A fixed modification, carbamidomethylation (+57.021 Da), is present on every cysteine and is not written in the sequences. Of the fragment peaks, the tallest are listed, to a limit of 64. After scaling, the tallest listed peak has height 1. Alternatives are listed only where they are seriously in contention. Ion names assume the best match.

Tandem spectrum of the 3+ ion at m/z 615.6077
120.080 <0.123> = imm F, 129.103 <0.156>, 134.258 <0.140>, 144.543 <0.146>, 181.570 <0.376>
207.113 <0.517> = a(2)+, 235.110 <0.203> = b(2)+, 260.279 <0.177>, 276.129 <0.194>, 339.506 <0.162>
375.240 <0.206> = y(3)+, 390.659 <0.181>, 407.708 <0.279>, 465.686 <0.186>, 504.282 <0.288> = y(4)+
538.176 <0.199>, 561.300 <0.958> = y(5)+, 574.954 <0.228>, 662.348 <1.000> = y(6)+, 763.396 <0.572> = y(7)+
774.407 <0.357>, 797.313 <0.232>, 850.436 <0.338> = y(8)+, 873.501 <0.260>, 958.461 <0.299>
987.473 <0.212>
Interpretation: SFQQCEAGSSTTGELSR
Conf.: probable
Alternatives: nothing close
Modified residues: only the fixed ones
Molecular formula: C73H117N23O31S
Mass error: +0.3 ppm
Share of listed intensity explained: 53%
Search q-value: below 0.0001
From protein: Cytoskeleton-associated protein 2-like (CKAP2L, Q8IYA6)
Position in protein: 120-136
Taxon: Homo sapiens
Precursor neutral mass: 1843.801 Da
Order taken from the database: S1-F2, Q3-S9, L15-R17

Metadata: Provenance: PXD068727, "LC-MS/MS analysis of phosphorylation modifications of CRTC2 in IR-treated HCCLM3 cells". In terms of species, the sample is from Homo sapiens. The study sought interaction partners and phosphorylation sites of CRTC2 after DNA damage. The sample: strain: HCCLM3; material: cells; treatment: ionizing irradiation; extract: CRTC2 pull-down, tryptic digest. For digestion, trypsin was used. Instrument: Orbitrap Eclipse (fragmentation by HCD).